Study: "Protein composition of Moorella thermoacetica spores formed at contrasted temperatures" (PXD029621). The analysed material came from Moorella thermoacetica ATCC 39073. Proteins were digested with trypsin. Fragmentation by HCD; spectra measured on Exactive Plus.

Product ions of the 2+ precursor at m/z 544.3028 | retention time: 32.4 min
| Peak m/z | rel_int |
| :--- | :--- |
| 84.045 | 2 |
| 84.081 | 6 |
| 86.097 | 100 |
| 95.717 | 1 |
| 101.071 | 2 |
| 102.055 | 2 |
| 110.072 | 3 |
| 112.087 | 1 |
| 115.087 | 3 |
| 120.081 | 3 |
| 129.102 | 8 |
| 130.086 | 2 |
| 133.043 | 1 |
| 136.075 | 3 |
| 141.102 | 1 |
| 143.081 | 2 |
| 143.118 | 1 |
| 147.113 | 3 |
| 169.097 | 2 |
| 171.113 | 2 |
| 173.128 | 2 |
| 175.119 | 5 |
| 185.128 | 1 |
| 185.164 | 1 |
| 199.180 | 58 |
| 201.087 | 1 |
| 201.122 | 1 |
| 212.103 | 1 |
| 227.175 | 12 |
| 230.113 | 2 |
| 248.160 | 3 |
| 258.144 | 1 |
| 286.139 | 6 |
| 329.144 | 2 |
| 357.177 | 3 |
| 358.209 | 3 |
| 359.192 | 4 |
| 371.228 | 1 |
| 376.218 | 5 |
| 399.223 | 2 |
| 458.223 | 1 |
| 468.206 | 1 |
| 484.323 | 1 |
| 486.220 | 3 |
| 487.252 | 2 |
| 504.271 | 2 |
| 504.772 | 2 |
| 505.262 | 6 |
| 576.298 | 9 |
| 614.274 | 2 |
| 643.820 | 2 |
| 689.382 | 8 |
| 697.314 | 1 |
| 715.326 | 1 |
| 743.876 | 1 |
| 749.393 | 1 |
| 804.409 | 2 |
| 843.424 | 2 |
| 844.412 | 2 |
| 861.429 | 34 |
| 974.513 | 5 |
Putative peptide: IIGDIAEQTK (confidence 99%)
PTMs: none
Theoretical neutral mass: 1086.5921 Da
Explained intensity: 86%
Assigned peaks: 147.11 -> y1+ | 248.16 -> y2+ | 376.22 -> y3+ | 505.26 -> y4+ | 576.30 -> y5+ | 689.38 -> y6+ | 804.41 -> y7+ | 861.43 -> y8+ | 974.51 -> y9+ | 227.18 -> b2+ | 399.22 -> b4+ | 129.10 -> y1-H2O+ | 130.09 -> y1-NH3+ | 358.21 -> y3-H2O+ | 359.19 -> y3-NH3+ | 487.25 -> y4-H2O+ | 843.42 -> y8-H2O+ | 199.18 -> a2+ | 371.23 -> a4+ | 143.12 -> int. IG-CO | 171.11 -> int. IG | 185.13 -> int. IA | 201.09 -> int. AE | 212.10 -> int. QT-H2O | 230.11 -> int. QT | 286.14 -> int. IGD | 329.14 -> int. AEQ | 357.18 -> int. GDIA | 84.05 -> imm(E-H2O) | 84.08 -> imm(K-NH3) | 86.10 -> imm(L/I) | 101.07 -> imm(Q) | 102.06 -> imm(E)